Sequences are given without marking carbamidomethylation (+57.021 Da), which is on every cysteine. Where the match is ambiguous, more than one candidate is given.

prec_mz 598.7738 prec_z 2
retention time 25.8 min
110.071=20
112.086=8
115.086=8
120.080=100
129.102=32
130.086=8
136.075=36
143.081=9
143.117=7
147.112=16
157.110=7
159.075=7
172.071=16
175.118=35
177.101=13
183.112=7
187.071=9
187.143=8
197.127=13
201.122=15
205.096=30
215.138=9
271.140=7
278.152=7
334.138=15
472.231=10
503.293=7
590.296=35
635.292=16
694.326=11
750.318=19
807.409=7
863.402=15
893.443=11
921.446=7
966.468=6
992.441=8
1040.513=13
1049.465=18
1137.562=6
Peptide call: FGELDYGHMK, probability 99%
Mods: none
Molecular formula: C54H77N13O16S
Mass error: -0.1 ppm
Share of listed intensity explained: 60%
Bonds covered: 8 of 9
Identified fragments:
- 147.11: y1
- 278.15: y2
- 472.23: y4
- 635.29: y5
- 750.32: y6
- 863.40: y7
- 992.44: y8
- 1049.47: y9
- 205.10: b2
- 334.14: b3
- 129.10: y1-H2O
- 130.09: y1-NH3
- 177.10: a2
- 159.08: GE-CO internal
- 187.07: GE internal
- 110.07: imm(H)
- 120.08: imm(F)
- 136.08: imm(Y)
Likely also present: RFFNELNTR, charge 2, m/z 598.82; its peaks: y1 175.12, y4 503.29, b5 694.33, b6 807.41, y7 893.44, b7 921.45, y8 1040.51

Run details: Experimental condition: organism: human gut metagenome; material: feces (ex vivo cultured gut microbiota). Digested with trypsin. Instrument: Orbitrap Exploris 480, HCD.